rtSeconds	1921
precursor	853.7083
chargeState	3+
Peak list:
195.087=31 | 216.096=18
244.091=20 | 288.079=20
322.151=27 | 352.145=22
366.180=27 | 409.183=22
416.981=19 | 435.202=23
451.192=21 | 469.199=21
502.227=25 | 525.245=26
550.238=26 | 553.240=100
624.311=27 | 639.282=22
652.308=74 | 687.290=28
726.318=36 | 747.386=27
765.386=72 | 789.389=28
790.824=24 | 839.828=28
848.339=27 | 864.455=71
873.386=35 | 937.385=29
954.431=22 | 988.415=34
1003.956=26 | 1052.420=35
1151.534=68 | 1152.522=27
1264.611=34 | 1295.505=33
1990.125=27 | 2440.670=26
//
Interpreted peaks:
195.087	internal-GH
352.145	y5^2
409.183	internal-N[Deamidated]GHV
435.202	y3
469.199	y7^2
525.245	a6
550.238	y4
553.240	b6
624.311	b13-17^2
652.308	b7
747.386	b8-18
765.386	b8
790.824	y13^2
839.828	y14-17^2
848.339	y14^2
864.455	b9
937.385	y7
954.431	y16^2
1003.956	y17^2
1052.420	y8
1151.534	b12
1264.611	b13
1295.505	y10
Top candidate: TAAN[Deamidated]GHVIVDGDINEDFSH[Oxidation]DEMR
ID confidence: 60%
Runners-up: TAAN[Deamidated]GHVIVDGDINEDFSHDEM[Oxidation]R (confidence 35%)
These differ only in where the modification sits.
Taxon: Pseudoramibacter alactolyticus

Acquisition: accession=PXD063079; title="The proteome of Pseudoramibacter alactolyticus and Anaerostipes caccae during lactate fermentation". The study's record names Anaerostipes caccae and Pseudoramibacter alactolyticus. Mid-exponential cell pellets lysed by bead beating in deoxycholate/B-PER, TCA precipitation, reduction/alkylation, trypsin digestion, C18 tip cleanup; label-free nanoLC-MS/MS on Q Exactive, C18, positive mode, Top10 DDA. Sample conditions: material: cells; time: mid-exponential phase. Proteolytic enzyme: trypsin. Instrument = Q Exactive; fragmentation = HCD.